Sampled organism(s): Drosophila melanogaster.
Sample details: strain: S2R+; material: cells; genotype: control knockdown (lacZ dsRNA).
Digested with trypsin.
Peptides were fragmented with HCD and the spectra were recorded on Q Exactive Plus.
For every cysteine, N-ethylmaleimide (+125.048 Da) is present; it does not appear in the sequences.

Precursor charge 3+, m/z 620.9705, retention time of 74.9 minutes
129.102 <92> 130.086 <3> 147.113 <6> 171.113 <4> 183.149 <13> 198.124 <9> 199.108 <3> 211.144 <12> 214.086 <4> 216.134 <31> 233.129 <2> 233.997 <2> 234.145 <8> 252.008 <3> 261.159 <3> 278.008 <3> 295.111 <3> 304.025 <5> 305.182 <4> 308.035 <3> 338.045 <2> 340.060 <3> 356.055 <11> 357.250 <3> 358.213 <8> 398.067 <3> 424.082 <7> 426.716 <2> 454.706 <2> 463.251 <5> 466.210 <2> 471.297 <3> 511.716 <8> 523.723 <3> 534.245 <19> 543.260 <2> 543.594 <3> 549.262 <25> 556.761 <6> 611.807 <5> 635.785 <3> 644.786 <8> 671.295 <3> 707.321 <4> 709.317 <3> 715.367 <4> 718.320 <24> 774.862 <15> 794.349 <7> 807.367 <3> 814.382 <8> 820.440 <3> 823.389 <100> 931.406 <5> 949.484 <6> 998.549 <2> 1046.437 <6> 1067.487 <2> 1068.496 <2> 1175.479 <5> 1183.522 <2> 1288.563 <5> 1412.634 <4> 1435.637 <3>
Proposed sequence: SKPLFLEDHSEDSAASK
Confidence: very strong, 99%
Molecular formula: C80H125N21O30 | Theoretical neutral mass: 1859.8901 Da | Matched intensity: 76% | Bonds covered: 13 of 16 | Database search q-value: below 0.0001 | Protein match: Protein lava lamp (lva, Q8MSS1) | Position in protein: 467-483 | Taxon: Drosophila melanogaster | Order taken from the database: S1-K2, E11-D12, S13-A14
Identified fragments:
ion	m/z
y1	147.113
y2	234.145
y3	305.182
y5	463.251
y7	707.321
y8	794.349
y9	931.406
y9++	466.210
y10	1046.437
y10++	523.723
y11	1175.479
y12	1288.563
y12++	644.786
y13	1435.637
y13++	718.320
y14++	774.862
y15++	823.389
y15+++	549.262
b2	216.134
b15++	814.382
y1-H2O	129.102
y1-NH3	130.086
y4-H2O	358.213
y12-H2O++	635.785
y13-H2O++	709.317
b2-H2O	198.124
b2-NH3	199.108
internal-PL-CO	183.149
internal-PL	211.144
internal-LF	261.159
internal-PLFL	471.297
internal-PLFLED	715.367